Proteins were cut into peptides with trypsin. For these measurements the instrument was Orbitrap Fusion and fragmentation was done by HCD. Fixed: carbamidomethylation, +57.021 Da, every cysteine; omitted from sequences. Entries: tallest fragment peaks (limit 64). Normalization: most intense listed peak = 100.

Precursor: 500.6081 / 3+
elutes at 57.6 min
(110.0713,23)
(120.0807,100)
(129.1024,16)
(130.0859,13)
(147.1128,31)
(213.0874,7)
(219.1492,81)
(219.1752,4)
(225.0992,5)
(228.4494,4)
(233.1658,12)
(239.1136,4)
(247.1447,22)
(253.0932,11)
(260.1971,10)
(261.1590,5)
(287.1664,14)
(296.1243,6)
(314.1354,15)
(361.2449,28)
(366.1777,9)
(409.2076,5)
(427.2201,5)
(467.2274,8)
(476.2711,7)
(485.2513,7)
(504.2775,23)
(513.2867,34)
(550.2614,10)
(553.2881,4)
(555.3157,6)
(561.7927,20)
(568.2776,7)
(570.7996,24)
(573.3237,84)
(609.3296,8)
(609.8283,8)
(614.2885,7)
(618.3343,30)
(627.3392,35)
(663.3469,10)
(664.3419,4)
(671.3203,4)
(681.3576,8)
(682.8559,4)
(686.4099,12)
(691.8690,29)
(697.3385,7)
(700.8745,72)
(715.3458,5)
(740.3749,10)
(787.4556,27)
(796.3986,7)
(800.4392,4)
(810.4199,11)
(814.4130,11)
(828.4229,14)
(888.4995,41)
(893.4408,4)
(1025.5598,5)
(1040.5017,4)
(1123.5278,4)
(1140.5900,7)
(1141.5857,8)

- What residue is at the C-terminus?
  K, that is, lysine.

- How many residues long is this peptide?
  A total of 13 residues.

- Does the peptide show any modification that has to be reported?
  Nope.

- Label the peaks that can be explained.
  147.1128  y1+ +K
260.1971  y2+ +L
361.2449  y3+ +T
476.2711  y4+ +D
573.3237  y5+ +P
287.1664  y5++
686.4099  y6+ +I
787.4556  y7+ +T
888.4995  y8+ +T
1025.5598  y9+ +H
513.2867  y9++
1140.5900  y10+ +D
570.7996  y10++
627.3392  y11++ +L
700.8745  y12++ +F
247.1447  b2+ +VF
814.4130  b7+
129.1024  y1-H2O+
130.0859  y1-NH3+
555.3157  y5-H2O+
504.2775  y9-H2O++
561.7927  y10-H2O++
618.3343  y11-H2O++
691.8690  y12-H2O++
796.3986  b7-H2O+
219.1492  a2+
213.0874  int PD
225.0992  int DH-CO
233.1658  int FL-CO
239.1136  int HT
253.0932  int DH
261.1590  int FL
296.1243  int PDT-H2O
314.1354  int PDT
366.1777  int LDH
427.2201  int TIPD
467.2274  int LDHT
110.0713  Imm-H
120.0807  Imm-F
1141.5857  y10+ 13C

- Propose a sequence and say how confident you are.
  1. VFLDHTTIPDTLK | 99%